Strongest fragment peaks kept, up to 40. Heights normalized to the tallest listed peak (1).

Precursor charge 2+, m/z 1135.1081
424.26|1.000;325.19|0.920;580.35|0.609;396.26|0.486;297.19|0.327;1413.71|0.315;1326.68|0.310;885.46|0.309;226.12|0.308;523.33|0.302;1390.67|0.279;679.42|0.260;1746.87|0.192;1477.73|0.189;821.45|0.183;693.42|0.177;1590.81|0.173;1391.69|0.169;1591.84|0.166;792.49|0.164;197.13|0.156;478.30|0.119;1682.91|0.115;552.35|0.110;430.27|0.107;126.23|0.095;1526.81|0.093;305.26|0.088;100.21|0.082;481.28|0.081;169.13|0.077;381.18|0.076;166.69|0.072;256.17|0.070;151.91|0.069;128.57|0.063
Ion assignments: {"a2": 169.13, "b2": 197.13, "int PAG": 226.12, "int GVV": 256.17, "a4": 297.19, "b4": 325.19, "y3": 381.18, "a5": 396.26, "b5": 424.26, "y4-CH4SO": 430.27, "int PAGVVG": 481.28, "b6": 523.33, "a7": 552.35, "b7": 580.35, "b8": 679.42, "b9": 792.49, "y7": 885.46, "y11": 1390.67, "y12": 1477.73, "y13-CH4SO": 1526.81, "y13": 1590.81, "y15-CH4SO": 1682.91, "y15": 1746.87}
Peptide: VPAGVVGVISPFNFPFFLSM(ox)K [99%]
Mods: oxidation on M20
Chemical formula: C111H165N23O26S
Calculated mass: 2268.2017 Da
Precursor error: -0.0 ppm
Backbone bonds with an ion: 10 of 20
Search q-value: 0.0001
Protein match: Benzaldehyde dehydrogenase YfmT (yfmT, O06478)
Residues: 142-162
Organism: Bacillus subtilis

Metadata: This sample is of Bacillus subtilis subsp. subtilis str. 168 origin. Sample conditions: strain: 168. Proteins were proteolysed with trypsin. Instrument | Q Exactive.